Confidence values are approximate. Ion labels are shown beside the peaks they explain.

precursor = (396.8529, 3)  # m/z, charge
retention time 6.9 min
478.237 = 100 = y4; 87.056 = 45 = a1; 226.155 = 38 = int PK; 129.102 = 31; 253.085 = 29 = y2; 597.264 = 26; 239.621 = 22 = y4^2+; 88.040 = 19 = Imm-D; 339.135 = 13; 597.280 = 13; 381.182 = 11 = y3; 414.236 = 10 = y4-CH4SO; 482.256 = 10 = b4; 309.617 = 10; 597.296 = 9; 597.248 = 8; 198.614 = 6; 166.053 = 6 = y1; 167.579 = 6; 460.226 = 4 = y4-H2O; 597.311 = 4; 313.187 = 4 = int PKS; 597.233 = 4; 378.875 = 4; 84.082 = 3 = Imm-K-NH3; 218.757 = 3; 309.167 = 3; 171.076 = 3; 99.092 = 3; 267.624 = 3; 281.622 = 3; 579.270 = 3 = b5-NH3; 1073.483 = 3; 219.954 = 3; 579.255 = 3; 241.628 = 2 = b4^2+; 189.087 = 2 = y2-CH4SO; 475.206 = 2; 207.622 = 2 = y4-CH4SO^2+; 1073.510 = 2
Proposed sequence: NPRNNDPKSM(ox) (near certain, 99%)
PTMs: oxidation on M10; Formula: C46H77N17O18S; Monoisotopic mass: 1187.5353 Da; Share of listed intensity explained: 65%; Backbone bonds with an ion: 5 of 9; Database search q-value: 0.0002; Protein match: Gamma-interferon-inducible protein 16 (IFI16, Q16666); Species: Homo sapiens; Stretches of unproven order: N1-N4, N5-D6

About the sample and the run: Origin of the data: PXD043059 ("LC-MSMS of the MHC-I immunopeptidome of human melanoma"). Source organism: Homo sapiens. Digestion enzyme: none used. Instrument | orbitrap.